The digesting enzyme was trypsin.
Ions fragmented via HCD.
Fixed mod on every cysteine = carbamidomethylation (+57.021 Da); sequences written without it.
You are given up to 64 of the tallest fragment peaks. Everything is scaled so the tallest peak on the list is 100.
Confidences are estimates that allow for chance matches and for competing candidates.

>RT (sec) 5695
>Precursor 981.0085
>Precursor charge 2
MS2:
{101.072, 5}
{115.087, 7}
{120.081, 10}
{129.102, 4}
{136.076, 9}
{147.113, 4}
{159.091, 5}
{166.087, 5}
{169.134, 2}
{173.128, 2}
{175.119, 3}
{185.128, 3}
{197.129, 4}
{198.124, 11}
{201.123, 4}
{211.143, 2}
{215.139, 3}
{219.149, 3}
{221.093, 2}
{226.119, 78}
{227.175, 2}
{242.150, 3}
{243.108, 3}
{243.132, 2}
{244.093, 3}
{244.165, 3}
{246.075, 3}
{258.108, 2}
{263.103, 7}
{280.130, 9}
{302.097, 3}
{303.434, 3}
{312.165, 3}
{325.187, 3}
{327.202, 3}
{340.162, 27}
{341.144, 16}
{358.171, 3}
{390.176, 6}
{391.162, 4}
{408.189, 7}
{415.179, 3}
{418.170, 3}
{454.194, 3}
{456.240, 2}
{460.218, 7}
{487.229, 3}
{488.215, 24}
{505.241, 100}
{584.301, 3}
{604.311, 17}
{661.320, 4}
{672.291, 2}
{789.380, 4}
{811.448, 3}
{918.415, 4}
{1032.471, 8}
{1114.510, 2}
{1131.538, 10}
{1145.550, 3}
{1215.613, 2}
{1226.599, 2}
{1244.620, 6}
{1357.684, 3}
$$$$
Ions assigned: y1 (166.09) | y2 (280.13) | y3 (408.19) | y4 (505.24) | y5 (604.31) | b6 (661.32) | b7 (789.38) | b8 (918.42) | b10 (1032.47) | b11 (1131.54) | b12 (1244.62) | y2-NH3 (263.10) | y3-H2O (390.18) | y3-NH3 (391.16) | y4-H2O (487.23) | y4-NH3 (488.22) | b11-NH3 (1114.51) | b12-H2O (1226.60) | a2 (219.15) | int. VP-CO (169.13) | int. VP (197.13) | int. PQ-CO (198.12) | int. EL-CO (215.14) | int. PQ (226.12) | int. LI (227.18) | int. LQ (242.15) | int. QN (243.11) | int. EL (243.13) | int. EGG (244.09) | int. QE (258.11) | int. DGE (302.10) | int. VPQ (325.19) | int. GGVL (327.20) | int. PQN (340.16) | immonium Q (101.07) | immonium F (120.08)
Matches:
1. VFDGELQEGGVLIVPQNF (0.99)
Modified residues: none
Formula: C90H137N21O28
Cleavages seen: 11 of 17
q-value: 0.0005
Residues the ladder does not order: V1-L6